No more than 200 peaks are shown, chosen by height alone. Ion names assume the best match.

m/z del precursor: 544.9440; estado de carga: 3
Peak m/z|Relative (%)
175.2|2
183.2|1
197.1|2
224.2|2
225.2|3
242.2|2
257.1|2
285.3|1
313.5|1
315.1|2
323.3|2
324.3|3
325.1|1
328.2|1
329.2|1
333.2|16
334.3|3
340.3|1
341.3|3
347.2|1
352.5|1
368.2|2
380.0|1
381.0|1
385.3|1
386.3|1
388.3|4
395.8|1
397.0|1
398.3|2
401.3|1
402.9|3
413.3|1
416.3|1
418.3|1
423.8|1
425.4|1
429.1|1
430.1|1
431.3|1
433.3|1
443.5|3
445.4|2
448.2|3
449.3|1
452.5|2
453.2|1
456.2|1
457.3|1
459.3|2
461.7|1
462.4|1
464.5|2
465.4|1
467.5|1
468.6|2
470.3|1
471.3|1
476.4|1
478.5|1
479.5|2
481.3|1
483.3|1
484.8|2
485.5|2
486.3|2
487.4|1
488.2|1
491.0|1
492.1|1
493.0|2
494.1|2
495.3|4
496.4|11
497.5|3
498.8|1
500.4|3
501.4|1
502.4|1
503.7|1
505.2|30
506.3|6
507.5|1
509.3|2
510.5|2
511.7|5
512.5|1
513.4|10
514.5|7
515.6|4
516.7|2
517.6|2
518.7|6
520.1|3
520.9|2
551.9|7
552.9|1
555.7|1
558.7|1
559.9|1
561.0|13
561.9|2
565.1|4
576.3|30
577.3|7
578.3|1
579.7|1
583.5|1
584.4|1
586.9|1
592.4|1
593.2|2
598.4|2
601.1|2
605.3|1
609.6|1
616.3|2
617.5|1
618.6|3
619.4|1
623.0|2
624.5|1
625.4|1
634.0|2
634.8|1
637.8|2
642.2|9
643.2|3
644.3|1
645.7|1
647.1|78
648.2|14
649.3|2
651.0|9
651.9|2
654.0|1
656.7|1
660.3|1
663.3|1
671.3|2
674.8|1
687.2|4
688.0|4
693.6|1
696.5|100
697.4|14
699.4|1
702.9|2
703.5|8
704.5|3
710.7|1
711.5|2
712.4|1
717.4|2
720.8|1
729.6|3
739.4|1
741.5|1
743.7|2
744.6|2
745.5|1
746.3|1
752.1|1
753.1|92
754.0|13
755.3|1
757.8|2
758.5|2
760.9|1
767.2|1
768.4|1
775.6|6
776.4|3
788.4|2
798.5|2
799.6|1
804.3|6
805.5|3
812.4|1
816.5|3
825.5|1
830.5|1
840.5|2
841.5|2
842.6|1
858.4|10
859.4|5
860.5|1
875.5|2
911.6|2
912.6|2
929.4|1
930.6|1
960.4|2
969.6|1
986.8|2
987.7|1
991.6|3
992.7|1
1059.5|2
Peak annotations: 696.5 is y14(2+); 753.1 is y15(2+); 647.1 is y7 or y13(2+); 576.3 is y6; 505.2 is y5; 333.2 is y3; 561.0 is y11(2+); 858.4 is b8; 513.4 is b5; 651.0 is b13(2+); 642.2 is b6 or b13-H2O(2+); 577.3 is y6 iso1; 506.3 is y5 iso1; 775.6 is y8; 859.4 is b8 iso1; 388.3 is y8(2+); 495.3 is b5-H2O; 341.3 is b3; 776.4 is y8 iso1; 448.2 is y4; 991.6 is y10; 323.3 is b3-H2O; 992.7 is y10 iso1; 449.3 is y4 iso1
Proposed peptide: KLVGDESEKAAGDASR
Certainty: secure
Could also be: none found
Modifications: none | Precursor mass error: -0.8 ppm | Bonds covered: 10 of 15 | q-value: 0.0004 | Source protein: 1,3-beta-glucan synthase component FKS1 (FKS1, P38631) | Position in protein: 1539-1554 | Protein's organism: Saccharomyces cerevisiae | Measured neutral mass: 1631.810 Da

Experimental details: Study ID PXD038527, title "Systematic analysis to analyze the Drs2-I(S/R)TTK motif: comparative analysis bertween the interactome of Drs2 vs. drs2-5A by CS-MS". The specimen is from Saccharomyces cerevisiae. Recorded for this sample: material: cells; treatment: DSSO crosslinking 2.5 mM; extract: GFP-Trap pull-down. Digestion enzyme: trypsin. Acquired on LTQ Orbitrap Velos with CID. MS2 resolution: low (0.5 m/z tolerance).